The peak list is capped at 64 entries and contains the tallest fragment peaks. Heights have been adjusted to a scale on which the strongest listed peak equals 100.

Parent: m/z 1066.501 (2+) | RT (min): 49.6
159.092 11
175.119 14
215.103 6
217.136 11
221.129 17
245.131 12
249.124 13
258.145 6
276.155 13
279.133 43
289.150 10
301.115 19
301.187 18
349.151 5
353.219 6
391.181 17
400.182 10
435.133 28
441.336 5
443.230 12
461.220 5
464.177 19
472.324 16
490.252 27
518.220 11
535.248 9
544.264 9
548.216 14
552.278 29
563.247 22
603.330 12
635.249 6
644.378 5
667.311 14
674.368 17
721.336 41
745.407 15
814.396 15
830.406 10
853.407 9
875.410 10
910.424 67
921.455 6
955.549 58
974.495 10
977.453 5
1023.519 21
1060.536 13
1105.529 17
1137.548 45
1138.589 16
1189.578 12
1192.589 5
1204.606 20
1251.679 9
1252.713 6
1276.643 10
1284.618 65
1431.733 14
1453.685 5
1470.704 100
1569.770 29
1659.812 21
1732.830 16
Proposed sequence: VDGQYVWFNIGSVDTFER
ID confidence: fairly confident
Next best: nothing close
Monoisotopic mass: 2131.0011 Da
Intensity explained: 48%
Species: Homo sapiens
Observed mass: 2130.987 Da
Order not fixed by the main ion series: V1-D2, G3-Q4, S12-V13, T15-E17
Fragment ions:
y1	175.12
y4	552.28
y5	667.31
y7	853.41
y8	910.42
y9	1023.52
y10	1137.55
y11	1284.62
y12	1470.70
y13	1569.77
y14	1732.83
b2	215.10
b4	400.18
b5	563.25
y4-NH3	535.25
y12-NH3	1453.69
b8-H2O	977.45
int(TF-CO)	221.13
int(TF)	249.12
int(IGS)	258.15
int(DGQ)	301.12
int(GQY)	349.15
int(DGQY)	464.18
immonium W	159.09

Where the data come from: The material is from Homo sapiens. Sample details: run type: fraction series; strain: Hep3B; material: cells; health: hepatocellular carcinoma; method: Q Exactive, data-dependent LC-MS/MS; fraction: fraction 11. Fragmentation | HCD.